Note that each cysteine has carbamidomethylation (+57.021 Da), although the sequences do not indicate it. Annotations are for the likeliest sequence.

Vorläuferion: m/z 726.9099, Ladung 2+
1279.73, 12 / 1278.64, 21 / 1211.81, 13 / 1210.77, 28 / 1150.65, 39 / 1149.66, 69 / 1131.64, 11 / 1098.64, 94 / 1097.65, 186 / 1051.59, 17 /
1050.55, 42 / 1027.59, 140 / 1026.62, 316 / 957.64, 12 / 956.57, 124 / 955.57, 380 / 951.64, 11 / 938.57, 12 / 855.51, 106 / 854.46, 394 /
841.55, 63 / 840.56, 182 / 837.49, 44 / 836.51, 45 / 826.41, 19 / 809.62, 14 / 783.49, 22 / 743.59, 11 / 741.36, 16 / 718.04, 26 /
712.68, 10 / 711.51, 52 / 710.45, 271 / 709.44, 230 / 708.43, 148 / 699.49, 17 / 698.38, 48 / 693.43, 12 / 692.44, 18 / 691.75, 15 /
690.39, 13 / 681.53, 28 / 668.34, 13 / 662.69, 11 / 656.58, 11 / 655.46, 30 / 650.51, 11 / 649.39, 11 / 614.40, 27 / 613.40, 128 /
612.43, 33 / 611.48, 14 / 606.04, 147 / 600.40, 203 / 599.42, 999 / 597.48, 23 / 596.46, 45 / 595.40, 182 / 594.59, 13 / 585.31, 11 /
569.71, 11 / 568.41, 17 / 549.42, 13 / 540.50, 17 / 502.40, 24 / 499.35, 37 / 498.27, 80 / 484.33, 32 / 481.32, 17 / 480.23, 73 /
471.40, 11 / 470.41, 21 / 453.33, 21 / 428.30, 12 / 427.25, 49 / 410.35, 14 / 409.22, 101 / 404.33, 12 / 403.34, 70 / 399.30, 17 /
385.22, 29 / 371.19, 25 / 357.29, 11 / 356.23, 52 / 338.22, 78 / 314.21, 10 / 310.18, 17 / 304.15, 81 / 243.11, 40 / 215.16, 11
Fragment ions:
- 304.15: y2
- 403.34: y3
- 502.40: y4
- 599.42: y5
- 840.56: y7
- 955.57: y8
- 1026.62: y9
- 1097.65: y10
- 1210.77: y11
- 606.04: y11^2+
- 243.11: b2
- 356.23: b3
- 427.25: b4
- 498.27: b5
- 613.40: b6
- 854.46: b8
- 1050.55: b10
- 1149.66: b11
- 1278.64: b12
- 385.22: y3-18
- 484.33: y4-18
- 709.44: y6-18
- 710.45: y6-17
- 338.22: b3-18
- 409.22: b4-18
- 480.23: b5-18
- 595.40: b6-18
- 708.43: b7-18
- 836.51: b8-18
- 470.41: a5
- 698.38: a7
- 718.04: parent-18^2+
- 357.29: b3 13C
- 404.33: y3 13C
- 410.35: b4-18 13C
- 428.30: b4 13C
- 481.32: b5-18 13C
- 596.46: b6-18 13C
- 600.40: y5 13C
- 614.40: b6 13C
- 711.51: y6-17 13C
- 841.55: y7 13C
- 855.51: b8 13C
- 956.57: y8 13C
- 1027.59: y9 13C
- 1051.59: b10 13C
- 1098.64: y10 13C
- 1150.65: b11 13C
- 1211.81: y11 13C
- 1279.73: b12 13C
Proposed sequence: ELLAADLQPVVER - 0.99
Molecular formula: C64H109N17O21 | Calculated mass: 1451.7984 Da | Share of listed intensity explained: 89% | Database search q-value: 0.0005 | Residues whose order the peaks leave open: E1-L2, L7-Q8

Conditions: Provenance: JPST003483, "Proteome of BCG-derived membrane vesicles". Sample organism: Mycobacterium tuberculosis variant bovis BCG. Protease for the digest: trypsin. MS used: LTQ Orbitrap Velos Pro. Expect fragment mass errors of up to 0.5 m/z.